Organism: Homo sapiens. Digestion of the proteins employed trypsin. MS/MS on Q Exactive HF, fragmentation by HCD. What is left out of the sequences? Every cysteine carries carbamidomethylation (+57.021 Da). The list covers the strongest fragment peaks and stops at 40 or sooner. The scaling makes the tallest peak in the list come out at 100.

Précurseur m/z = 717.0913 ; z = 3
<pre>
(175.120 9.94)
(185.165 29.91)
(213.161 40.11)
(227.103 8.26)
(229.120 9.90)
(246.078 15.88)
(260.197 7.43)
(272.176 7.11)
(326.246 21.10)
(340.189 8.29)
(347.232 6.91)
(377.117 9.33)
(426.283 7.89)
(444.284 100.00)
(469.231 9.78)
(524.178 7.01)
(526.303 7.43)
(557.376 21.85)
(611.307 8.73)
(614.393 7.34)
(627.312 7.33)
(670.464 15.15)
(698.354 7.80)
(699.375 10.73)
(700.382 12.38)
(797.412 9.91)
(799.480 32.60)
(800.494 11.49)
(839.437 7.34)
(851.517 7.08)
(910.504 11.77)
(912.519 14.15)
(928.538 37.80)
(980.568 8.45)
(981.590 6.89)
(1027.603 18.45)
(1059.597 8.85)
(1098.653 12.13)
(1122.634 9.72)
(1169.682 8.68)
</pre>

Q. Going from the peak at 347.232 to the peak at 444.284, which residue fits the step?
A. With a residue mass of 97.053, proline (P) matches the gap of 97.052.

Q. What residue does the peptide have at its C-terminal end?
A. Lysine, i.e. K.

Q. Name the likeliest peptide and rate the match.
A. VLLVSPELQ(+0.98)AAVEEILPSLK, probability 0.95

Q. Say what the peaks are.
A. a2 at 185.165; b2 at 213.161; internal PE at 227.103; internal VE at 229.120; y2 at 260.197; b3 at 326.246; internal PEL at 340.189; y3 at 347.232; y4 at 444.284; internal PELQ(+0.98) at 469.231; y5 at 557.376; internal PELQ(+0.98)AA at 611.307; y7 at 799.480; b8 at 851.517; y17^2 at 912.519; y8 at 928.538; b9 at 980.568; y9 at 1027.603; y10 at 1098.653; b11 at 1122.634; y11 at 1169.682

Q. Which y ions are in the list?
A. y2, y3, y4, y5, y7, y8, y9, y10, y11 and y17.